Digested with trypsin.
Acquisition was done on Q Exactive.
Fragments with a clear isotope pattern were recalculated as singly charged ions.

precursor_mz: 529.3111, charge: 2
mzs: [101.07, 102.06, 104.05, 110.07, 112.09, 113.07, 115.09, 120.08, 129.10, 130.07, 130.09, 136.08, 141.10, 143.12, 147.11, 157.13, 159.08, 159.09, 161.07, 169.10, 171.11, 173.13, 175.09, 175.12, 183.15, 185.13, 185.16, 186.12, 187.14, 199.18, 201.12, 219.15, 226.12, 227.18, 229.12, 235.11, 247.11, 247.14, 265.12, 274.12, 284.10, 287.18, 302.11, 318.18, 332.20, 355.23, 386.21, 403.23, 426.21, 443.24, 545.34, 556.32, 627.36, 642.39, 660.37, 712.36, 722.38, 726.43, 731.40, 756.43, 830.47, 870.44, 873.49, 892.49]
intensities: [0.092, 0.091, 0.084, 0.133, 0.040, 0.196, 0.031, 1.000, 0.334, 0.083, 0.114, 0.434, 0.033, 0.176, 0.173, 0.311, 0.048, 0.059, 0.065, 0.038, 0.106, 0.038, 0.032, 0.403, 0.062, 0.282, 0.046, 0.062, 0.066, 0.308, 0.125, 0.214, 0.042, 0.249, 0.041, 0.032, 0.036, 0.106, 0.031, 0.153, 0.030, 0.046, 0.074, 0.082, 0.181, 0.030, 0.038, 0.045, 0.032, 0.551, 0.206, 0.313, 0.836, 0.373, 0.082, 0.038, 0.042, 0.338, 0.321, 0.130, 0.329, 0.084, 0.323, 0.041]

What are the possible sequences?
1. ALFVALGPNR (prob. 99%)

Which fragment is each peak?
mz,ion
120.08,imm F
627.36,y6
443.24,y4
175.12,y1
726.43,y7
873.49,y8
556.32,y5
157.13,a2
185.13,b2
219.15,int. FV-CO
332.20,b3
143.12,int. VA-CO
171.11,int. VA
247.14,int. FV
318.18,int. FVA
112.09,imm R-NH3
386.21,y3
426.21,y4-NH3

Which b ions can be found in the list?
b2 and b3.

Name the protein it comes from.
Calpain-like cysteine peptidase, putative (Tb11.01.5800, Q382B6), residues 379 to 388.